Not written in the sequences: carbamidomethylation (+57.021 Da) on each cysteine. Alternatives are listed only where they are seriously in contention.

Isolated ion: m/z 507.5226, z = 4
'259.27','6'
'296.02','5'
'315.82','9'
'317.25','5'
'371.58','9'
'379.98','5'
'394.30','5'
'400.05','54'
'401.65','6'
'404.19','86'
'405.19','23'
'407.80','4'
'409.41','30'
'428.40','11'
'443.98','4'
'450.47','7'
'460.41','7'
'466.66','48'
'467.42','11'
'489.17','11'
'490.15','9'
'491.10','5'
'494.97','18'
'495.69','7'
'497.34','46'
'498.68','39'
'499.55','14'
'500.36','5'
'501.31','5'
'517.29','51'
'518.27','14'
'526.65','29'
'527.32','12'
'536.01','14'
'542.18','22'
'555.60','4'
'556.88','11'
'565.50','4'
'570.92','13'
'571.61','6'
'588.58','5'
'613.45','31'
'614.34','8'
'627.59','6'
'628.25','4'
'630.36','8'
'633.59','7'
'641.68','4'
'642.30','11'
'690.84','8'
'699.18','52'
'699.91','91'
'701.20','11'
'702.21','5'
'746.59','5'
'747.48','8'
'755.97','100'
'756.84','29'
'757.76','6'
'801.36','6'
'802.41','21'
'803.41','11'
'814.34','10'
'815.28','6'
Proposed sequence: KPWAHEHEPIGDLLSAVK
Probability: 70%
Next best: KPWAHEHEPLGDLLSAVK (30%)
Peak labels (top candidate):
315.82  y6^2
317.25  y3
371.58  b9^3
404.19  y4
405.19  y4 isotope
409.41  b10^3
428.40  b11^3
466.66  b12^3
517.29  y5
518.27  y5 isotope
542.18  b14^3
556.88  b9^2
613.45  b10^2
630.36  y6
642.30  b11^2
699.18  b12^2
755.97  b13^2
802.41  y8
803.41  y8 isotope

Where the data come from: Peptides were generated by digestion with trypsin. These are CID spectra. Fragment masses are of low resolution, good to about 0.5 m/z.